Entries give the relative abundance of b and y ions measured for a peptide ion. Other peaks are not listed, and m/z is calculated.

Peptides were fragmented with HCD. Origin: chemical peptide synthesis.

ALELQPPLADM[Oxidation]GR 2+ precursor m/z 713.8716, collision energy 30
185.128:21 (b2)
314.171:35 (b3)
379.176:5 (y3)
388.192:4 (y7(2+))
427.255:15 (b4)
436.718:28 (y8(2+))
494.203:2 (y4)
555.314:6 (b5)
565.240:2 (y5)
652.366:1 (b6)
678.324:1 (y6)
775.377:9 (y7)
872.429:100 (y8)
1000.488:7 (y9)
1113.572:3 (y10)

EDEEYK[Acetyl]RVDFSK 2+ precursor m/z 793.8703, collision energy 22
147.113:6 (y1)
234.145:15 (y2)
381.213:42 (y3)
496.240:10 (y4)
542.793:4 (y8(2+))
607.314:4 (y9(2+))
671.836:100 (y10(2+))
720.818:5 (b11(2+))
729.349:18 (y11(2+))
751.410:5 (y6)
1084.579:5 (y8)
1206.527:47 (b9)
1353.596:17 (b10)
1440.628:19 (b11)

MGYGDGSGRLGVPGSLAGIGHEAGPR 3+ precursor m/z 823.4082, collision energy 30
175.119:19 (y1)
189.069:12 (b2)
329.193:12 (y3)
333.670:9 (y6(2+))
352.133:6 (b3)
362.180:22 (y7(2+))
400.230:25 (y4)
418.722:3 (y8(2+))
447.233:31 (y9(2+))
482.752:22 (y10(2+))
524.181:12 (b5)
526.235:3 (b11(2+))
529.273:19 (y5)
539.294:6 (y11(2+))
575.769:9 (b12(2+))
582.810:6 (y12(2+))
624.296:3 (b13(2+))
652.806:3 (b14(2+))
659.847:84 (y14(2+))
666.332:28 (y6)
696.322:28 (b15(2+))
723.353:100 (y7)
752.864:12 (b16(2+))
788.383:12 (b17(2+))
816.894:25 (b18(2+))
836.437:34 (y8)
893.459:94 (y9)
900.995:6 (y19(2+))
944.511:3 (y20(2+))
964.496:84 (y10)
973.022:50 (y21(2+))
1030.535:25 (y22(2+))
1034.997:6 (b22(2+))
1051.463:12 (b11)
1059.046:34 (y23(2+))
1077.580:12 (y11)
1140.578:12 (y24(2+))
1150.531:97 (b12)
1169.088:22 (y25(2+))
1221.633:6 (y13)
1318.686:28 (y14)

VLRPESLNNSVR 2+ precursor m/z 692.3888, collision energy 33
175.119:42 (y1)
213.160:13 (b2)
274.187:4 (y2)
361.219:3 (y3)
369.261:45 (b3)
475.262:3 (y4)
508.262:13 (y9(2+))
512.283:3 (b9(2+))
555.799:7 (b10(2+))
586.313:9 (y10(2+))
589.305:5 (y5)
595.356:14 (b5)
642.855:7 (y11(2+))
682.388:4 (b6)
702.389:4 (y6)
789.421:22 (y7)
795.472:8 (b7)
909.515:11 (b8)
918.464:4 (y8)
1015.517:100 (y9)
1023.558:6 (b9)
1110.590:10 (b10)
1209.659:12 (b11)

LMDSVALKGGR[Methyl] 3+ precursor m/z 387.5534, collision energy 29
189.135:16 (y1)
216.140:4 (y4(2+))
245.132:5 (b2)
246.156:3 (y2)
272.682:8 (y5(2+))
303.178:53 (y3)
308.200:28 (y6(2+))
357.735:19 (y7(2+))
401.251:33 (y8(2+))
431.272:64 (y4)
458.764:67 (y9(2+))
524.284:39 (y10(2+))
544.357:60 (y5)
615.394:100 (y6)
714.462:15 (y7)
801.494:16 (y8)
916.521:11 (y9)

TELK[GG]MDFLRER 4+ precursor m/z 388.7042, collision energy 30
175.119:10 (y1)
231.098:24 (b2)
287.177:3 (y4(2+))
304.162:3 (y2)
344.182:2 (b3)
360.711:55 (y5(2+))
418.225:33 (y6(2+))
441.240:7 (y9(3+))
483.745:100 (y7(2+))
484.254:51 (y10(3+))
604.814:26 (y8(2+))
661.356:2 (y9(2+))
720.415:2 (y5)
835.442:1 (y6)

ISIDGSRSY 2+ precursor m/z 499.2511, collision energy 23
182.081:11 (y1)
201.123:60 (b2)
269.113:4 (y2)
314.207:2 (b3)
399.193:39 (y7(2+))
408.714:2 (b8(2+))
425.214:2 (y3)
429.234:12 (b4)
442.709:8 (y8(2+))
486.256:1 (b5)
512.246:4 (y4)
569.268:41 (y5)
684.295:100 (y6)
729.389:4 (b7)
797.379:98 (y7)
816.421:3 (b8)
884.411:88 (y8)

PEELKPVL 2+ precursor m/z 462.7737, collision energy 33
132.102:24 (y1)
227.103:100 (b2)
231.170:15 (y2)
299.166:2 (b5(2+))
328.223:93 (y3)
347.692:56 (b6(2+))
356.145:96 (b3)
397.226:40 (b7(2+))
456.318:37 (y4)
469.229:56 (b4)
569.402:14 (y5)
597.324:39 (b5)
694.377:7 (b6)
698.445:28 (y6)
793.445:9 (b7)
827.487:37 (y7)

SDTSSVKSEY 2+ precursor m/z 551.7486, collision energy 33
182.081:76 (y1)
203.066:100 (b2)
304.114:24 (b3)
398.156:5 (y3)
508.233:7 (y9(2+))
526.251:68 (y4)
577.246:6 (b6)
625.319:33 (y5)
712.351:54 (y6)
792.373:8 (b8)
799.383:60 (y7)
900.431:35 (y8)
921.416:16 (b9)

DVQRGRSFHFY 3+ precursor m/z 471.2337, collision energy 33
182.081:12 (y1)
329.150:13 (y2)
356.696:2 (b6(2+))
400.212:3 (b7(2+))
473.746:15 (b8(2+))
499.262:1 (b4)
542.276:100 (b9(2+))
615.810:6 (b10(2+))
946.485:1 (b8)

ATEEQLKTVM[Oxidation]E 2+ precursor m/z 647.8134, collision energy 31
148.060:16 (y1)
173.092:56 (b2)
295.096:100 (y2)
302.135:11 (b3)
394.164:13 (y3)
431.177:11 (b4)
495.212:6 (y4)
497.250:14 (y8(2+))
612.295:9 (y10(2+))
623.307:51 (y5)
672.320:17 (b6)
736.391:41 (y6)
864.450:29 (y7)
901.463:12 (b8)
993.492:37 (y8)
1000.531:21 (b9)
1122.535:21 (y9)

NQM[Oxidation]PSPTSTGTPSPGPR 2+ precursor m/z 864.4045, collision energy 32
243.109:39 (b2)
390.144:19 (b3)
426.246:9 (y4)
577.794:8 (y12(2+))
610.331:20 (y6)
669.836:5 (y14(2+))
743.354:7 (y15(2+))
768.400:7 (y8)
869.448:9 (y9)
956.480:7 (y10)
1057.527:5 (y11)
1154.580:34 (y12)
1241.612:8 (y13)
1338.665:100 (y14)

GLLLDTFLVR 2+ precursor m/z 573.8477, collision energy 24
171.113:14 (b2)
175.119:24 (y1)
274.187:11 (y2)
284.197:55 (b3)
387.271:8 (y3)
397.281:22 (b4)
432.253:7 (y7(2+))
488.795:41 (y8(2+))
512.308:18 (b5)
534.340:12 (y4)
613.356:7 (b6)
635.388:30 (y5)
750.414:100 (y6)
760.424:19 (b7)
863.499:73 (y7)
873.508:4 (b8)
976.583:9 (y8)